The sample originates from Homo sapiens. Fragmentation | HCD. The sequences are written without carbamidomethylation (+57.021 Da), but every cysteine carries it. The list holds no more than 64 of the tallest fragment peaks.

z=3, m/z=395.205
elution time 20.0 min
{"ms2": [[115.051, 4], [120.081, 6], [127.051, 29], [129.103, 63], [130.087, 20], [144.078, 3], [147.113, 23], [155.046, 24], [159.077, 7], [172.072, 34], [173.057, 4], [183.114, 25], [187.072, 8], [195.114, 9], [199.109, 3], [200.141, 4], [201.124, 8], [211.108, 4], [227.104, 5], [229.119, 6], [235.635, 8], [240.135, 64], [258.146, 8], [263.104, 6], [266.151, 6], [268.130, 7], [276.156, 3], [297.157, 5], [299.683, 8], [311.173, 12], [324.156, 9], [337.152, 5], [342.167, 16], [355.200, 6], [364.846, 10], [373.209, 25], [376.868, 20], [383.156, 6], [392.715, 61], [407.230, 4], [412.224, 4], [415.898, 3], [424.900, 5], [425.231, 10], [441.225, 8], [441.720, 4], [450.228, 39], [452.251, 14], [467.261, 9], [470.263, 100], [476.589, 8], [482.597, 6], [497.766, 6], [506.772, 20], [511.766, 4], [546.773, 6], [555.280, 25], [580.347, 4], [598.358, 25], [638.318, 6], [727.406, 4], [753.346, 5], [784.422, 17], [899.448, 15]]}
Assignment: GNLDGEKPPEK
Estimated probability: 99%
Mods: none
Elemental formula: C50H82N14O19
Monoisotopic mass: 1182.5881 Da
Matched intensity: 70%
From protein: Ras-related protein Rab-27B (RAB27B, O00194)
Organism: Homo sapiens
Neutral mass: 1182.593 Da
Assignments:
| m/z | ion |
|---|---|
| 147.113 | y(1) |
| 276.156 | y(2) |
| 373.209 | y(3) |
| 470.263 | y(4) |
| 235.635 | y(4)^2 |
| 598.358 | y(5) |
| 299.683 | y(5)^2 |
| 727.406 | y(6) |
| 784.422 | y(7) |
| 392.715 | y(7)^2 |
| 899.448 | y(8) |
| 450.228 | y(8)^2 |
| 506.772 | y(9)^2 |
| 172.072 | b(2) |
| 129.103 | y(1)-H2O |
| 130.087 | y(1)-NH3 |
| 258.146 | y(2)-H2O |
| 355.200 | y(3)-H2O |
| 452.251 | y(4)-H2O |
| 580.347 | y(5)-H2O |
| 441.225 | y(8)-H2O^2 |
| 441.720 | y(8)-NH3^2 |
| 497.766 | y(9)-H2O^2 |
| 555.280 | y(10)-NH3^2 |
| 155.046 | b(2)-NH3 |
| 268.130 | b(3)-NH3 |
| 383.156 | b(4)-NH3 |
| 144.078 | a(2) |
| 159.077 | int. GE-CO |
| 173.057 | int. DG |
| 187.072 | int. GE |
| 195.114 | int. PP |
| 199.109 | int. PE-CO |
| 201.124 | int. LD-CO |
| 227.104 | int. PE |
| 229.119 | int. LD |
| 324.156 | int. PPE |
| 412.224 | int. GEKP |